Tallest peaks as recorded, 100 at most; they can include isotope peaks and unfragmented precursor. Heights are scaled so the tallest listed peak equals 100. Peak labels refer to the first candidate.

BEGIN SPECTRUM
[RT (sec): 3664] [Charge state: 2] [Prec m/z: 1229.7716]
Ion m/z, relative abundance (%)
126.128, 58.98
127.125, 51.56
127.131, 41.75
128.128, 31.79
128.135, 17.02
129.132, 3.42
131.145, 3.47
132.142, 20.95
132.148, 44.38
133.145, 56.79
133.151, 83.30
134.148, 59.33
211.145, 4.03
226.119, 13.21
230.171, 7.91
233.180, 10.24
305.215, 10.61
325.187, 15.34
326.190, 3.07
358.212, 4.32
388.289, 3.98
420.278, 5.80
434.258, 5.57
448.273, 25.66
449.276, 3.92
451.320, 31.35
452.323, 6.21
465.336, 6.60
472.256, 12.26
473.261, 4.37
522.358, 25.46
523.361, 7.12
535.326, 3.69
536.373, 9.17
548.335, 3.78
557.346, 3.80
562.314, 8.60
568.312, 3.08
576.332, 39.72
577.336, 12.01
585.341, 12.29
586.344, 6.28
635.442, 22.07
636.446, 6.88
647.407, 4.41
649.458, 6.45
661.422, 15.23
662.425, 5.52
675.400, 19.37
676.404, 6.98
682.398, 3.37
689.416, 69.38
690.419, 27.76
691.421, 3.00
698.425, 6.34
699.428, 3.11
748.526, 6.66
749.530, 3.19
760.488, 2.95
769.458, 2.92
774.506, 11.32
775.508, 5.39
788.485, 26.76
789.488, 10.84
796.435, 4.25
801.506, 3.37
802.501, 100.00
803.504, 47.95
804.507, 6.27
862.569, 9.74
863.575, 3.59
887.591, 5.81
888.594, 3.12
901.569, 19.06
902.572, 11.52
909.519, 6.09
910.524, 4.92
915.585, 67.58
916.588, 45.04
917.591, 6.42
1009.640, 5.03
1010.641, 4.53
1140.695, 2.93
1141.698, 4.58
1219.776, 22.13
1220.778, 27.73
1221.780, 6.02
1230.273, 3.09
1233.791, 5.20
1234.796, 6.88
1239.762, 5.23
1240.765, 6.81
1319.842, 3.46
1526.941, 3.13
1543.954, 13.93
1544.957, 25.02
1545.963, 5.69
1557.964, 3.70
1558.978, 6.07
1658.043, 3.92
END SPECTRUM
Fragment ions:
y1: 451.320
y2: 522.358
y3: 635.442
y4: 748.526
y5: 862.569
y6: 1009.640
y8: 1219.776
y11: 1543.954
b1: 448.273
b2: 576.332
b3: 689.416
b4: 802.501
b5: 915.585
b7: 1140.695
b8: 1239.762
y11-NH3: 1526.941
a1: 420.278
a2: 548.335
a3: 661.422
a4: 774.506
a5: 887.591
int(IP): 211.145
int(PQ): 226.119
int(PQV): 325.187
int(PLF): 358.212
int(PLFN): 472.256
int(PQVPL): 535.326
int(PLFNI): 585.341
int(PQVPLF): 682.398
int(PLFNIL): 698.425
whole tag: 305.215
reporter ion: 126.128
reporter ion: 127.125
reporter ion: 127.131
reporter ion: 128.128
reporter ion: 128.135
reporter ion: 129.132
reporter ion: 131.145
reporter ion: 132.142
reporter ion: 132.148
reporter ion: 133.145
reporter ion: 133.151
reporter ion: 134.148
int(PQV) M+1: 326.190
b1 M+1: 449.276
y1 M+1: 452.323
int(PLFN) M+1: 473.261
y2 M+1: 523.361
b2 M+1: 577.336
int(PLFNI) M+1: 586.344
y3 M+1: 636.446
a3 M+1: 662.425
b3 M+1: 690.419
b3 M+2: 691.421
int(PLFNIL) M+1: 699.428
y4 M+1: 749.530
a4 M+1: 775.508
b4 M+1: 803.504
b4 M+2: 804.507
y5 M+1: 863.575
a5 M+1: 888.594
b5 M+1: 916.588
b5 M+2: 917.591
y6 M+1: 1010.641
y8 M+1: 1220.778
y8 M+2: 1221.780
b8 M+1: 1240.765
y11 M+1: 1544.957
y11 M+2: 1545.963
Putative peptide: [TMTpro]-E[Methyl]QLIIPQVPLFNILAK[TMTpro]
Reliability: 0.90
Lower-ranked matches: none close
Modifications: a TMTpro tag on the N-terminus, methylation on E1 and a TMTpro tag on K16
Chemical formula: C105[13C]14H198N22[15N]4O28
Calculated monoisotopic mass: 2457.5220 Da
Error: +2.7 ppm
Intensity explained: 86%
Bonds covered: 13 of 15
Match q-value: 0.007
From protein: Ubiquitin carboxyl-terminal hydrolase 39 (USP39, Q53GS9)
Location: 406-421
Protein's organism: Homo sapiens
Neutral mass: 2457.529 Da

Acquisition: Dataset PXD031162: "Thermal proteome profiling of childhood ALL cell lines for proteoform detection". Source organism: Homo sapiens. Conditions of this sample: material: cells; health: childhood B cell precursor acute lymphoblastic leukemia; extract: soluble protein after heat treatment; fraction: 56. Proteolysis was carried out with trypsin. Instrument used: Q Exactive HF. Fragmentation used: HCD.